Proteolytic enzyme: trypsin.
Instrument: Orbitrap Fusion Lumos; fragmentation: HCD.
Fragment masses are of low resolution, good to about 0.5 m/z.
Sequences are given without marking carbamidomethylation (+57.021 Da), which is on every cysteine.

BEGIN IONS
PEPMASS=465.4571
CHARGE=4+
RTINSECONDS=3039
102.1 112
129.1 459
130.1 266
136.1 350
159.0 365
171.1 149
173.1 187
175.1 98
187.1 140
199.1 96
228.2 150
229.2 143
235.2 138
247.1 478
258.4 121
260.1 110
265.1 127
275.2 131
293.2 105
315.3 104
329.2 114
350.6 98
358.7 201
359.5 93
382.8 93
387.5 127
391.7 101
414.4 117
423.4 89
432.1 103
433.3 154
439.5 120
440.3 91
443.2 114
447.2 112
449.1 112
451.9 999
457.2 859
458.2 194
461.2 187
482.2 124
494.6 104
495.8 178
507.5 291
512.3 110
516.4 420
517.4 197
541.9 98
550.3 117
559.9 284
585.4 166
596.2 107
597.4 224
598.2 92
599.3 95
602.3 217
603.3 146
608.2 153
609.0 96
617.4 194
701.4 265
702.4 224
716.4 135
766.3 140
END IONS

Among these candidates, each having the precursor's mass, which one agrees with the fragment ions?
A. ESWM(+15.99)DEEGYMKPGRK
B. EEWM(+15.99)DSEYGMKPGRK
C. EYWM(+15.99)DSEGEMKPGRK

C, EYWM(+15.99)DSEGEMKPGRK. Ion matches (b and y): 11 for A, 11 for B and 14 for C.

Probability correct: 0.99
Ion assignments: 102.1 a1; 129.1 y1-18; 136.1 immonium Y; 159.0 immonium W; 265.1 a2; 293.2 b2 or y5^2; 423.4 y7^2; 451.9 y8^2; 457.2 y4; 458.2 y4 isotope; 516.4 y9^2; 559.9 y10^2; 585.4 y5; 608.2 b4-18 or y11-18^2; 617.4 y11^2; 716.4 y6